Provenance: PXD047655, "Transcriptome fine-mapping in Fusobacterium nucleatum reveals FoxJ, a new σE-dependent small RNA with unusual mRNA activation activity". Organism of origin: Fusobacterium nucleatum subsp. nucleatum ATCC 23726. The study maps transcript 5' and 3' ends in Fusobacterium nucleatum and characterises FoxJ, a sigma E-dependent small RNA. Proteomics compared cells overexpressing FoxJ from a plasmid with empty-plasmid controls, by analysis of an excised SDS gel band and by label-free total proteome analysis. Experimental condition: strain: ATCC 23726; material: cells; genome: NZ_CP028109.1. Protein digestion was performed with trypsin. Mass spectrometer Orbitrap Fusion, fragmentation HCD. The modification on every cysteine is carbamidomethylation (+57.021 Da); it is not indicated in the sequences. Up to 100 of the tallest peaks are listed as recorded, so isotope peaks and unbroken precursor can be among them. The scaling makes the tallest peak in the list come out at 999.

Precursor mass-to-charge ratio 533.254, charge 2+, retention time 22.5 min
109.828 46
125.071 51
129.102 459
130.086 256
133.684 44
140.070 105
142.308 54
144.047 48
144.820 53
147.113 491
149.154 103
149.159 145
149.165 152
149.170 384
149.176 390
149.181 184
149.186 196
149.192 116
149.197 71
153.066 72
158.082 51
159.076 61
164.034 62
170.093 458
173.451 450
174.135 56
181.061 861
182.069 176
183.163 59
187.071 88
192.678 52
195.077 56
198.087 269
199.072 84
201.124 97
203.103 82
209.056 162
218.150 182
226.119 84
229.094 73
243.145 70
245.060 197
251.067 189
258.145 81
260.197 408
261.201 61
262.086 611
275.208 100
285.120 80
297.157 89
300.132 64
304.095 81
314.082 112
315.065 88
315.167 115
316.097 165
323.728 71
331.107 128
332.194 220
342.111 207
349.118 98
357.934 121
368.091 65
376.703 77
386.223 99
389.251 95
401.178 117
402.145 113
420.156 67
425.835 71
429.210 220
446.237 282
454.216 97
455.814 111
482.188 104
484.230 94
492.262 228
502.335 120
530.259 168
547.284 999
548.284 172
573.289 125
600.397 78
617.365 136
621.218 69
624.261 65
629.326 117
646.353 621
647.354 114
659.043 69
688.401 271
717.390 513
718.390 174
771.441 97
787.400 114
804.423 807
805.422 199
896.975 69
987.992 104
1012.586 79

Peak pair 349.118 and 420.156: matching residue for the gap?
The two peaks differ by 71.038; this matches alanine (A), residue mass 71.037.

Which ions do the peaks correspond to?
  147.113 y1
  218.150 y2
  332.194 y3
  446.237 y4
  547.284 y5
  646.353 y6
  717.390 y7
  804.423 y8
  262.086 b2
  349.118 b3
  420.156 b4
  129.102 y1-H2O
  130.086 y1-NH3
  201.124 y2-NH3
  315.167 y3-NH3
  429.210 y4-NH3
  530.259 y5-NH3
  629.326 y6-NH3
  787.400 y8-NH3
  198.087 b2-CH4SO
  245.060 b2-NH3
  285.120 b3-CH4SO
  331.107 b3-H2O
  402.145 b4-H2O
  258.145 SAV internal
  300.132 NNA internal
  401.178 TNNA internal
  548.284 y5 M+1
  647.354 y6 M+1
  718.390 y7 M+1
  805.422 y8 M+1

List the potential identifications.
NM(+15.99)SAVTNNAK
How sure: very high